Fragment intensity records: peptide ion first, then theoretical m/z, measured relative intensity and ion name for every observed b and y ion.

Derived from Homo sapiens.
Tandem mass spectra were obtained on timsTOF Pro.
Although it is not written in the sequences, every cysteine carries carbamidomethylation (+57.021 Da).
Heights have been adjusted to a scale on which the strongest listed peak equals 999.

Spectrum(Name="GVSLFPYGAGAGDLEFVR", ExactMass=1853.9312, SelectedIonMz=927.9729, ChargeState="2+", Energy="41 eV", mz_array=[244.129, 357.213, 504.282, 550.298, 663.382, 764.398, 778.409, 821.419, 835.431, 906.468, 963.489, 1020.515, 1091.548, 1254.611, 1351.664, 1498.733], intensity_array=[989, 968, 816, 510, 866, 764, 224, 795, 918, 999, 907, 683, 500, 744, 622, 459], annotation=["b3", "b4", "b5", "y4", "y5", "b7", "y6", "b8", "y7", "y8", "y9", "b11", "y11", "y12", "y13", "y14"])

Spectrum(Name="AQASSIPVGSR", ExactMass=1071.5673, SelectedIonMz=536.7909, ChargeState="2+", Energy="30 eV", mz_array=[445.204, 515.294, 558.288, 628.378, 715.410, 802.442, 873.479], intensity_array=[364, 591, 212, 152, 296, 853, 999], annotation=["b5", "y5", "b6", "y6", "y7", "y8", "y9"])

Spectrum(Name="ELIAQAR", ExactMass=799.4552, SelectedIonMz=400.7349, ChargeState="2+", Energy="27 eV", mz_array=[246.156, 374.215, 445.252, 558.336, 626.351, 671.420], intensity_array=[220, 234, 176, 999, 118, 178], annotation=["y2", "y3", "y4", "y5", "b6", "y6"])

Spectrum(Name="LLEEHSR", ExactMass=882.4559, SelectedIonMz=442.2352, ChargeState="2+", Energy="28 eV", mz_array=[262.151, 399.210, 528.253, 657.295, 770.379], intensity_array=[438, 493, 579, 999, 555], annotation=["y2", "y3", "y4", "y5", "y6"])

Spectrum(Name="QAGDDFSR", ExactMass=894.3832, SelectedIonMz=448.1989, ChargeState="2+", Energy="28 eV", mz_array=[409.219, 524.246, 639.273, 696.295, 767.332], intensity_array=[999, 938, 804, 816, 853], annotation=["y3", "y4", "y5", "y6", "y7"])

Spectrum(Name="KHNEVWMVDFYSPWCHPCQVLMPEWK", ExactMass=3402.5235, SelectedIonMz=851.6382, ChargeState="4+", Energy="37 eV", mz_array=[570.269, 608.315, 643.803, 690.328, 794.394, 803.412, 925.435, 934.426, 977.942, 1059.473, 1139.530, 1190.521, 1287.622], intensity_array=[999, 753, 909, 737, 802, 581, 82, 369, 679, 843, 319, 622, 385], annotation=["b9++", "b5", "b10++", "y5", "b6", "y6", "b7", "y14++", "y15++", "y16++", "b9", "y18++", "y10"])

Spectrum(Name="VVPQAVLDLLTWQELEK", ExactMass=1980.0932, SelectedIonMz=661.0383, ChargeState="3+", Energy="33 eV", mz_array=[276.155, 580.322, 594.361, 646.341, 891.985, 933.468, 935.556, 1387.747], intensity_array=[805, 514, 689, 999, 815, 456, 679, 524], annotation=["y2", "y9++", "b6", "y5", "y15++", "y7", "b9", "y11"])

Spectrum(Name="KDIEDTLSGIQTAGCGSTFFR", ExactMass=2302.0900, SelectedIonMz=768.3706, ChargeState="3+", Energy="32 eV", mz_array=[437.697, 469.256, 486.256, 536.780, 552.251, 570.303, 600.809, 651.333, 686.851, 714.357, 715.362, 815.415, 851.914, 874.388, 931.409, 959.468, 1002.446, 1072.552, 1103.494, 1200.611, 1231.552], intensity_array=[380, 449, 317, 999, 455, 291, 460, 592, 698, 587, 645, 518, 761, 127, 402, 370, 243, 285, 296, 460, 153], annotation=["y7++", "y3", "b4", "b10++", "y10++", "y4", "b11++", "b12++", "b13++", "y6", "b14++", "b7", "y16++", "y7", "y8", "b9", "y9", "b10", "y10", "b11", "y11"])

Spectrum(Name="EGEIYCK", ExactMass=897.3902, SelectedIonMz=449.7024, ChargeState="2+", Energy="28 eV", mz_array=[307.143, 470.207, 583.291, 592.261, 769.355], intensity_array=[999, 553, 613, 386, 303], annotation=["y2", "y3", "y4", "b5", "y6"])

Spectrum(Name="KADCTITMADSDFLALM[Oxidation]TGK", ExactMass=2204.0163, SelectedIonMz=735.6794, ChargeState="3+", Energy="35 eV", mz_array=[315.166, 452.217, 565.301, 636.339, 655.274, 689.329, 790.376, 921.417, 992.454, 1011.518, 1098.550], intensity_array=[602, 397, 271, 576, 787, 999, 410, 390, 126, 648, 146], annotation=["b3", "y4", "y5", "y6", "b12++", "b6", "b7", "b8", "b9", "y9", "y10"])

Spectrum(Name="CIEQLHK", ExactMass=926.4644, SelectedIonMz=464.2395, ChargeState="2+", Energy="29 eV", mz_array=[284.172, 397.256, 525.314, 531.223, 654.357, 767.441], intensity_array=[827, 874, 905, 999, 741, 328], annotation=["y2", "y3", "y4", "b4", "y5", "y6"])

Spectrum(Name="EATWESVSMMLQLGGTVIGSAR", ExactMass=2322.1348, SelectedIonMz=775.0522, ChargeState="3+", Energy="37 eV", mz_array=[503.294, 760.431, 817.453, 930.537, 1058.595, 1152.470, 1265.554], intensity_array=[525, 726, 999, 299, 469, 335, 309], annotation=["y5", "y8", "y9", "y10", "y11", "b10", "b11"])

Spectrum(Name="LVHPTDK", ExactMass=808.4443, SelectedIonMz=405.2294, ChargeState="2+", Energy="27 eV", mz_array=[350.219, 363.187, 460.240, 597.299, 696.367], intensity_array=[607, 793, 989, 999, 666], annotation=["b3", "y3", "y4", "y5", "y6"])